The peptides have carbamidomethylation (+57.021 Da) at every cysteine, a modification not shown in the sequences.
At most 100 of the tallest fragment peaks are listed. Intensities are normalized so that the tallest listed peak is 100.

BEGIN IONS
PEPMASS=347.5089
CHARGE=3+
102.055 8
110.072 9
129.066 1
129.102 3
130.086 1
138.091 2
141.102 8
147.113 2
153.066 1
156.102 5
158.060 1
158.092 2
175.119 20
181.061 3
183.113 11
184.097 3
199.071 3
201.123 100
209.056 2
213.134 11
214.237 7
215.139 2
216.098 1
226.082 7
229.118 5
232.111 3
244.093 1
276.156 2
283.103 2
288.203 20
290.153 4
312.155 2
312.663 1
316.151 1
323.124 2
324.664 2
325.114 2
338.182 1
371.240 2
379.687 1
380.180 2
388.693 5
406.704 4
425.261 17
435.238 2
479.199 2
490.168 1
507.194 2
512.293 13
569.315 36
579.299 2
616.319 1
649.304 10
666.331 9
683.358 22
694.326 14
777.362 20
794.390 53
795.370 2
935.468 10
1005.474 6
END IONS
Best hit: DLENGSHIR
Conf.: almost certain, 99%
Precursor mass error: +0.2 ppm
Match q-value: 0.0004
Species: Homo sapiens
Precursor neutral mass: 1039.505 Da
Order not shown by the fragments: D1-L2
Fragment matches: imm. E at 102.055; imm. H at 110.072; y1-NH3 at 158.092; y1 at 175.119; a2 at 201.123; y3^2 at 213.134; internal EN-CO at 216.098; internal EN-H2O at 226.082; b2 at 229.118; internal EN at 244.093; y5-H2O^2 at 276.156; y2 at 288.203; internal SHI at 338.182; y7^2 at 406.704; y3 at 425.261; y4 at 512.293; y5 at 569.315; y6-NH3 at 666.331; y6 at 683.358; y7-H2O at 794.390; y7-NH3 at 795.370

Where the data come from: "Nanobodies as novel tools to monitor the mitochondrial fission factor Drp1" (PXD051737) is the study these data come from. Material from Homo sapiens was analysed. Conditions of this sample: strain: U2OS; material: cell lysate pull-down (bound fraction); extract: nanotrap immunoprecipitation. The digestion used trypsin. Acquired on Q Exactive HF. Processing: isotope clusters collapsed and converted to charge 1; other peaks left as measured.